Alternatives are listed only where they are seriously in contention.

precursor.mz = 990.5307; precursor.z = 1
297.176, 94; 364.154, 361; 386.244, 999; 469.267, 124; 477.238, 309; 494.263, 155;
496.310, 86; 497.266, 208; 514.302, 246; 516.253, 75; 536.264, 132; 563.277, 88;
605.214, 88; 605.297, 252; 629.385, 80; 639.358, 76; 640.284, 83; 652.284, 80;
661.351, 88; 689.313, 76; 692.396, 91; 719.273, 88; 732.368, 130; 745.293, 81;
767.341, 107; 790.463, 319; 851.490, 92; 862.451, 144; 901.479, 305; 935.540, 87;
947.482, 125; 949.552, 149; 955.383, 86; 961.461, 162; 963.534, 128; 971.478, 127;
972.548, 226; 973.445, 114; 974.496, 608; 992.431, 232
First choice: AEYLQPKAA 0.99
Formula: C45H71N11O14 | Calculated mass: 989.5182 Da | Mass error: +5.3 ppm | Explained intensity: 39% | Bonds covered: 5 of 8 | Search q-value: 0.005 | From protein: Transforming growth factor beta receptor type 3 (TGFBR3, Q03167) | Observed mass: 989.523 Da
Matched peaks:
386.244	y4
364.154	b3
790.463	y7
477.238	b4
901.479	b8
605.297	b5
514.302	y5

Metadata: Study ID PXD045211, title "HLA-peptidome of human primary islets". The biological material was derived from Homo sapiens. Conditions of this sample: material: pancreatic islets; clinical group: non-diabetic donor; treatment: none (untreated); extract: HLA class I-bound peptides (W6/32 immunoprecipitation). These peptides were analyzed without prior protease digestion. For these measurements the instrument was timsTOF SCP.